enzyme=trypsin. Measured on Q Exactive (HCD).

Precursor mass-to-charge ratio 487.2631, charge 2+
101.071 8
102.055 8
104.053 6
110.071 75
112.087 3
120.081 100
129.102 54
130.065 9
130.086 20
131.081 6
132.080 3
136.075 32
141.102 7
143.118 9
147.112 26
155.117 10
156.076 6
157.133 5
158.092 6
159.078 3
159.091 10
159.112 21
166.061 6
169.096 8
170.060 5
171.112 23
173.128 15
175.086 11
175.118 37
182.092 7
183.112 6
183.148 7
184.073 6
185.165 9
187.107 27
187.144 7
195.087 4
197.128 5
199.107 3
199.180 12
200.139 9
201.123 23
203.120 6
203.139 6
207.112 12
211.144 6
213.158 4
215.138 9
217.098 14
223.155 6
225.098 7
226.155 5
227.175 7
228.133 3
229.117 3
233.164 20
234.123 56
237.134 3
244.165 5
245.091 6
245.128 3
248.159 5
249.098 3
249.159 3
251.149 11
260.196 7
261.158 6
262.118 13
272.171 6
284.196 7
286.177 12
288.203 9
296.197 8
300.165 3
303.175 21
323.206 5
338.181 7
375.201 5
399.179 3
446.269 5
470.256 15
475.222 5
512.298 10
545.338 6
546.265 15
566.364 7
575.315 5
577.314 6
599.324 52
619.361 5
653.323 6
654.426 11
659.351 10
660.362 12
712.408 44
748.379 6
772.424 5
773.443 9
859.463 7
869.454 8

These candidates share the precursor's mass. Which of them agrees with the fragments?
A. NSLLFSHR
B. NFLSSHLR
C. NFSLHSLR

B, which is NFLSSHLR.

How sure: confident, 99%
Marked peaks:
110.071 imm. H
112.087 imm. R-NH3
120.081 imm. F
158.092 y1-NH3
175.118 y1
234.123 a2
245.091 b2-NH3
262.118 b2
288.203 y2
300.165 y5²⁺
338.181 internal SHL
375.201 b3
512.298 y4
599.324 y5
712.408 y6